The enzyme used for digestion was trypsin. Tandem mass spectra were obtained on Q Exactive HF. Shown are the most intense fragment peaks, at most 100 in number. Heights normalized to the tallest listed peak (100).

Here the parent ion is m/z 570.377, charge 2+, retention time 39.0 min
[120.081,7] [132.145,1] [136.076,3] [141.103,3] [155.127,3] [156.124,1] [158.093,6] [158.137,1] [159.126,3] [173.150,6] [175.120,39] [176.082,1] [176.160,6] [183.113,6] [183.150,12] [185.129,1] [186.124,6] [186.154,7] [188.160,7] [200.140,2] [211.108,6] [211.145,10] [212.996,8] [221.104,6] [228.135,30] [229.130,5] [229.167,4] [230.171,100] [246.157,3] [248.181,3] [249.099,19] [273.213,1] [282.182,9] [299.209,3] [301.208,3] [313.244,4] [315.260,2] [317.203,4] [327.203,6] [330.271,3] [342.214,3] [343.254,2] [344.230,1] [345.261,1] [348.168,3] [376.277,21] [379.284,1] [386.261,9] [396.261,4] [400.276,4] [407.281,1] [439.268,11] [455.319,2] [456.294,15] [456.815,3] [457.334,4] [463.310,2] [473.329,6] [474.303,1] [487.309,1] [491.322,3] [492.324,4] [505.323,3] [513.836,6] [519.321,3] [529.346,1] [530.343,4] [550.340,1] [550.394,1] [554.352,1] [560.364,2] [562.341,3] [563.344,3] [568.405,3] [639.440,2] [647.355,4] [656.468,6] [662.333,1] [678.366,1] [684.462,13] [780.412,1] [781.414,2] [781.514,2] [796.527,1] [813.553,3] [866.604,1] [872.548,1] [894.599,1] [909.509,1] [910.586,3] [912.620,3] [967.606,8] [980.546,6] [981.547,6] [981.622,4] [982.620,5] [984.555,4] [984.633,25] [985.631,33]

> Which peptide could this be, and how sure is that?
LNVK[TMT6plex]PLAR
Chance of being right: 0.99
Could also be: -

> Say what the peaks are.
y1-NH3 (158.093), y1 (175.120), a2 (200.140), b2-NH3 (211.108), b2 (228.135), y2-NH3 (229.130), whole tag (230.171), y2 (246.157), PLA internal (282.182), a3 (299.209), b3 (327.203), y3-NH3 (342.214), y5²⁺ (407.281), y4-NH3 (439.268), y4 (456.294), y6²⁺ (456.815), y7-NH3²⁺ (505.323), y7²⁺ (513.836), K[TMT6plex]PL internal (568.405), K[TMT6plex]PLA internal (639.440), a4 (656.468), b4 (684.462), b5 (781.514), y5-NH3 (796.527), y5 (813.553), a6 (866.604), b6 (894.599), y6 (912.620)

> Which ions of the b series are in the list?
b2, b3, b4, b5 and b6.

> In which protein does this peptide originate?
Acetyl-CoA acetyltransferase, mitochondrial (Acat1, Q8QZT1), residues 301 to 308.